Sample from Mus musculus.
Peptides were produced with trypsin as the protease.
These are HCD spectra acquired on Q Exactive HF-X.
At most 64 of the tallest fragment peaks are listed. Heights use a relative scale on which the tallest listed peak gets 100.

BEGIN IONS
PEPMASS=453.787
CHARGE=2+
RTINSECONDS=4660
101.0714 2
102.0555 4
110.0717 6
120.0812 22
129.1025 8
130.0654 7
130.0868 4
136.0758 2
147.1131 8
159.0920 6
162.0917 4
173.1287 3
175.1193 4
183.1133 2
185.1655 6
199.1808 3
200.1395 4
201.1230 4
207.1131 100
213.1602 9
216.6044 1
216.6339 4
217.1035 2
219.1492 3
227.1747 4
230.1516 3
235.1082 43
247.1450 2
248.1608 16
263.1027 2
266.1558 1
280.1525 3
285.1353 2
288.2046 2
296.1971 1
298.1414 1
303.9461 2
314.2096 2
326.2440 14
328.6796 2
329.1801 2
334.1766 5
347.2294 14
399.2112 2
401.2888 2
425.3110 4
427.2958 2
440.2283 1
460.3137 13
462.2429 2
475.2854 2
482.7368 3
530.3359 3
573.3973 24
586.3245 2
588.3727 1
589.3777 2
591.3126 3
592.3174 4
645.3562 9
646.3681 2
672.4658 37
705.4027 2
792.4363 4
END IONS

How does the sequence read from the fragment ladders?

The precursor m/z of 453.787 at charge 2+ translates to a neutral mass of 905.559 Da.

y series, reading in from the C-terminus, initial value water plus a proton (19.018):
y1 147.1131: +128.0953 = K
y2 248.1608: +101.0477 = T
y3 347.2294: +99.0686 = V
y4 460.3137: +113.0843 = L/I
y5 573.3973: +113.0836 = L/I
y6 672.4658: +99.0685 = V
From the end of the y ladder to the whole peptide (MH+): 234.10 = maybe A + Y, or F + S, or H + P; order not shown

Take a proton (1.007) as the start and read the b series from the N-terminus:
b2 235.1082: +234.1009 = maybe A + Y, or F + S, or H + P; order not shown
b3 334.1766: +99.0684 = V

That gives [234.1009 Da]VLLVTK; these steps do not settle the rest. Leu and Ile weigh the same, so both are written L.

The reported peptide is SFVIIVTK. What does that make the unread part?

234.1009 = SF (calculated 234.100)
Its calculated mass is 905.559 Da, and the precursor gives 905.559.

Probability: 0.99
Fragment ions: y1 147.11 | y2 248.16 | y3 347.23 | y4 460.31 | y5 573.40 | y6 672.47 | b2 235.11 | b3 334.18 | y1-H2O 129.10 | y1-NH3 130.09 | y2-H2O 230.15 | a2 207.11 | int(VT-CO) 173.13 | int(VT-H2O) 183.11 | int(VI-CO) 185.17 | int(II-CO) 199.18 | int(VT) 201.12 | int(VI) 213.16 | int(FV-CO) 219.15 | int(II) 227.17 | int(FV) 247.15 | int(IVT-H2O) 296.20 | int(IVT) 314.21 | int(VII) 326.24 | int(VIIV) 425.31 | Imm-F 120.08